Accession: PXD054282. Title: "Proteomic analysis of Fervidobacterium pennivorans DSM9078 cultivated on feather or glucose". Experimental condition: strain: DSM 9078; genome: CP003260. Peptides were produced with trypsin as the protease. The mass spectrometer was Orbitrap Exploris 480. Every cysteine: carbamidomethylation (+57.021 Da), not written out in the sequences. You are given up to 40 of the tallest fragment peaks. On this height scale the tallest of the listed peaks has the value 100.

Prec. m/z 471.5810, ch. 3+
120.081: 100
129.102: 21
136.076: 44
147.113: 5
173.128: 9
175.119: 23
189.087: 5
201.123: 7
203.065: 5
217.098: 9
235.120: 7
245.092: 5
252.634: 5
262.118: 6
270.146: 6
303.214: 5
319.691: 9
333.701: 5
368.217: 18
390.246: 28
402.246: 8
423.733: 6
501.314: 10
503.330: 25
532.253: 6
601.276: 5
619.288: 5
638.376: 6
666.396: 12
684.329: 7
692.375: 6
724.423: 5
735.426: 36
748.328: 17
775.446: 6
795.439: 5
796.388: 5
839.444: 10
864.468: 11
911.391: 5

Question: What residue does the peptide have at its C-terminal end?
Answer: R (arginine).

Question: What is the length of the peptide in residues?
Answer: 12 residues.

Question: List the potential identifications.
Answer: FNSSIEPHVINR, confident

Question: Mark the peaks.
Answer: imm F (120.081), int. SI-CO (173.128), y_1 (175.119), int. SI (201.123), int. PH (235.120), b_2-NH3 (245.092), b_2 (262.118), y_5++ (319.691), y_6++ (368.217), y_3 (402.246), y_7-H2O++ (423.733), y_4 (501.314), y_5 (638.376), y_6 (735.426), y_7 (864.468)

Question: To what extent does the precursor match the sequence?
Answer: Calculated m/z 471.5809 implies an error of +0.3 ppm.